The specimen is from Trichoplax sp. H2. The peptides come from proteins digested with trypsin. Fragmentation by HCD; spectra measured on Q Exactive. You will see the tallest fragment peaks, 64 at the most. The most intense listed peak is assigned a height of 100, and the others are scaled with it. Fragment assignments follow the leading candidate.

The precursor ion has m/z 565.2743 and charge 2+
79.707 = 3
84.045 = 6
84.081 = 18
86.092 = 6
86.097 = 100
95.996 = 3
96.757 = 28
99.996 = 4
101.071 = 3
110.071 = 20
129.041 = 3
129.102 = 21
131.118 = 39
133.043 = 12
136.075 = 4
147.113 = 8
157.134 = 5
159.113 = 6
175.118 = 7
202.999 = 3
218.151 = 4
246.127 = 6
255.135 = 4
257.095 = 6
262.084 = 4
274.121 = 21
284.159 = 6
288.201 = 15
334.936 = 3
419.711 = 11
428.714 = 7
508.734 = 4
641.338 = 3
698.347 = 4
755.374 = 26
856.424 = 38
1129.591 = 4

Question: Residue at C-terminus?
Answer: Arginine, R.

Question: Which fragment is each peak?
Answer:
| m/z | ion |
|---|---|
| 175.118 | y(1) |
| 288.201 | y(2) |
| 641.338 | y(5) |
| 698.347 | y(6) |
| 755.374 | y(7) |
| 856.424 | y(8) |
| 428.714 | y(8)++ |
| 508.734 | y(9)++ |
| 274.121 | b(2) |
| 419.711 | y(8)-H2O++ |
| 246.127 | a(2) |
| 262.084 | int C[Carbamidomethyl]T |
| 84.045 | immonium E-H2O |
| 86.097 | immonium L/I |
| 110.071 | immonium H |
| 133.043 | immonium C(cam) |

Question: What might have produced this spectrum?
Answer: IC[Carbamidomethyl]TGGSHELR [very high]

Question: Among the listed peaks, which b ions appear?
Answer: b2.